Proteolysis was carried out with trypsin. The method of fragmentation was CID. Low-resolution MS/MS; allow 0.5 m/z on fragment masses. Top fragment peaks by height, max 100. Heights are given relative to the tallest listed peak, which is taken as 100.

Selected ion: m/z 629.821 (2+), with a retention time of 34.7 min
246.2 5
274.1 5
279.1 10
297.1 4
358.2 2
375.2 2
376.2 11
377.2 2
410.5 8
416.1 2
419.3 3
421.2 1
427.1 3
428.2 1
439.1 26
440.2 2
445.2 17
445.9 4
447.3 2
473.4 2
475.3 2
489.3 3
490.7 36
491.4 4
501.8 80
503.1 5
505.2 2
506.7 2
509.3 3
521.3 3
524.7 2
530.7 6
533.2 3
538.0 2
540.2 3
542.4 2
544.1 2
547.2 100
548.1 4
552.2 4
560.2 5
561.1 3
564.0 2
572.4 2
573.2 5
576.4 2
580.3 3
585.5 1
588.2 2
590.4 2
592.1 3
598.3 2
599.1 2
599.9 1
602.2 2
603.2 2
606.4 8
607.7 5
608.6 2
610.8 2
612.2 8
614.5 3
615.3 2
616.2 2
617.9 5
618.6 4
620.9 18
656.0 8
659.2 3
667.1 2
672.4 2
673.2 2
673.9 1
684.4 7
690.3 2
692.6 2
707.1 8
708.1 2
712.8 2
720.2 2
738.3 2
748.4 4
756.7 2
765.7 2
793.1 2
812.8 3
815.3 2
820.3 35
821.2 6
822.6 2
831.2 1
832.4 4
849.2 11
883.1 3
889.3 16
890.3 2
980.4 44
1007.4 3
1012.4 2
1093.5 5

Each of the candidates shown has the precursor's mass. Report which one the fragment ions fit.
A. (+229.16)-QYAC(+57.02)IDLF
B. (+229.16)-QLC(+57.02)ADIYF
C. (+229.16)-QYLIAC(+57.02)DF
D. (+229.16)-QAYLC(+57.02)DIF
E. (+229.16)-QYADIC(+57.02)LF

It is E, (+229.16)-QYADIC(+57.02)LF.

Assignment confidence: almost certain
What each peak is: 279.1: y2, 439.1: y3, 440.2: y3 M+1, 521.3: b2, 552.2: y4, 620.9: p-18^2, 690.3: b4-17, 820.3: b5, 821.2: b5 M+1, 980.4: b6, 1093.5: b7